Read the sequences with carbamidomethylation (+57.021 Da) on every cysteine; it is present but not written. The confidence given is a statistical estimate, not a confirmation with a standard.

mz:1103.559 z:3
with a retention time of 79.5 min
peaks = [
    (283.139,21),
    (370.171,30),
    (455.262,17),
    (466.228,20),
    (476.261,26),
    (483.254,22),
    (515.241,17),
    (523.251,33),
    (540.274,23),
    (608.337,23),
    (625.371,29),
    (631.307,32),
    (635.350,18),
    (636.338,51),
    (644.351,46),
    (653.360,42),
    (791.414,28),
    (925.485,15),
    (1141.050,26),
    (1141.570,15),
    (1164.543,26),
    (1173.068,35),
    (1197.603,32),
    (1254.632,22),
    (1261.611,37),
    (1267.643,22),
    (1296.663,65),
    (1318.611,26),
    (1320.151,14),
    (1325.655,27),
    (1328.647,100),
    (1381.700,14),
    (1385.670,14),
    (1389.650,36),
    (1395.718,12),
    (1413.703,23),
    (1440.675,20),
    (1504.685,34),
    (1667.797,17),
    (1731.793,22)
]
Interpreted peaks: 283.139 = PAN internal, 370.171 = b4, 455.262 = a5, 466.228 = b5-17, 476.261 = y4, 483.254 = b5, 515.241 = PSSDK internal, 523.251 = b6-17, 540.274 = b6, 631.307 = y11^2, 635.350 = b7-18, 636.338 = b7-17, 644.351 = y6, 653.360 = b7, 791.414 = y7, 1164.543 = y10, 1173.068 = y22^2, 1197.603 = y11-64, 1261.611 = y11, 1318.611 = y12, 1320.151 = y25-17^2, 1325.655 = y13-64, 1328.647 = y25^2, 1381.700 = b27^2, 1389.650 = y13, 1413.703 = y27^2, 1440.675 = y14-64, 1504.685 = y14, 1731.793 = y16
Shortlist:
* SPANLGLPTLPSSDKVNIDAGPPM[+15.9949]EFPAPFGR (confidence 0.90)
Modified residues: oxidation on M24; Molecular formula: C148H230N38O46S; Theoretical neutral mass: 3307.6547 Da; Intensity explained: 77%; Bond coverage: 15 of 31; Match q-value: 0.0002; Neutral mass: 3307.655 Da; Residues whose order the peaks leave open: S1-N4, P8-L10, P11-V16, N17-I18, P23-E25, P29-R32

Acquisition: The sample was sourced from Aspergillus brasiliensis CBS 101740. Sample details: strain: CBS 101740; material: conidia; treatment: pulsed light; dose: 1.24 J/cm2. enzyme=trypsin. Mass spectrometer used: Q Exactive HF.